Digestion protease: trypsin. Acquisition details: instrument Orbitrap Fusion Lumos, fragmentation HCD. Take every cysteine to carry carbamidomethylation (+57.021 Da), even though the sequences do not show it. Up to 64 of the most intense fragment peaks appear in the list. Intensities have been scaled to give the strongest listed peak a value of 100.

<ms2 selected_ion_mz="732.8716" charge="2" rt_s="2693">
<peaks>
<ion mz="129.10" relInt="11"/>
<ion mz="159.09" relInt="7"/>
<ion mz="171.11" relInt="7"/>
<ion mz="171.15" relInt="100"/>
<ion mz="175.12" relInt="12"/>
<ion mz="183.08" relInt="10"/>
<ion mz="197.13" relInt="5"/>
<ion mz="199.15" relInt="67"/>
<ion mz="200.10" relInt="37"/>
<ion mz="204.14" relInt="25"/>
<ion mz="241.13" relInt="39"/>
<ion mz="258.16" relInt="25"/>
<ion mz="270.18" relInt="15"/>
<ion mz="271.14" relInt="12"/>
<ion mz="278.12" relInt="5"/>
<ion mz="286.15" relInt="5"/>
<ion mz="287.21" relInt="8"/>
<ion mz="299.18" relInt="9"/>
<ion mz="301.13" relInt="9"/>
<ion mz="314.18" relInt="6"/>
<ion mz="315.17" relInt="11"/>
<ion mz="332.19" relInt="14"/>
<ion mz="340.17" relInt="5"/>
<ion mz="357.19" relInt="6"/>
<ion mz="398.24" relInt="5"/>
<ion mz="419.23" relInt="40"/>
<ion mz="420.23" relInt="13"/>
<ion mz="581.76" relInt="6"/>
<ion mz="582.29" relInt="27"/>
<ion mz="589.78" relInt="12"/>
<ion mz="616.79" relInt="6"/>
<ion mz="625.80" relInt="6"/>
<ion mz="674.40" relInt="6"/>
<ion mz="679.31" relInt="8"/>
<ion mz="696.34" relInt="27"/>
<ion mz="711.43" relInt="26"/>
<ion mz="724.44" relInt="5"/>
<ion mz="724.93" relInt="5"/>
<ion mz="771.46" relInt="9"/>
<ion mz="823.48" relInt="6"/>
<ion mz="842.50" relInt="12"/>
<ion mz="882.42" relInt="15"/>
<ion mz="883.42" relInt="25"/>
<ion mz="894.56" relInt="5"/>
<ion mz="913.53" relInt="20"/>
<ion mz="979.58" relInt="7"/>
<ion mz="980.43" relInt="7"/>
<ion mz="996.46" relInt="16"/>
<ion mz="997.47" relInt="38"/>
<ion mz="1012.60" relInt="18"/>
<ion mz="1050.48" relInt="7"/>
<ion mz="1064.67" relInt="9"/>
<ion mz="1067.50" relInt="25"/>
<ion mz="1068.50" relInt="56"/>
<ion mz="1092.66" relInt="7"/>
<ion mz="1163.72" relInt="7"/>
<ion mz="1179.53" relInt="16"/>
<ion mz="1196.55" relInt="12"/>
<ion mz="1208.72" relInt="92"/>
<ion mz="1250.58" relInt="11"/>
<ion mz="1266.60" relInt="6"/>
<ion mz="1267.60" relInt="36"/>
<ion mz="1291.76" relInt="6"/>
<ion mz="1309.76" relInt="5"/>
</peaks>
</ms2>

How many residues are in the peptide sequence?
The peptide has 13 residues.

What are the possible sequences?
{"VVAQANWNYSQGK": 0.99}

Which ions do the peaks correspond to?
129.10 [y_1-H2O]; 159.09 [Imm-W]; 171.15 [a_2]; 199.15 [b_2]; 204.14 [y_2]; 270.18 [b_3]; 271.14 [internal-AQA]; 299.18 [internal-VAQ]; 314.18 [y_3-H2O]; 315.17 [y_3-NH3]; 332.19 [y_3]; 398.24 [b_4]; 419.23 [y_4]; 582.29 [y_5]; 679.31 [y_6-NH3]; 696.34 [y_6]; 882.42 [y_7]; 996.46 [y_8]; 1050.48 [y_9-NH3]; 1067.50 [y_9]; 1266.60 [y_11]

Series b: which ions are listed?
b2, b3 and b4.

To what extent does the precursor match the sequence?
m/z calculated: 732.8651. Resulting error: +8.8 ppm.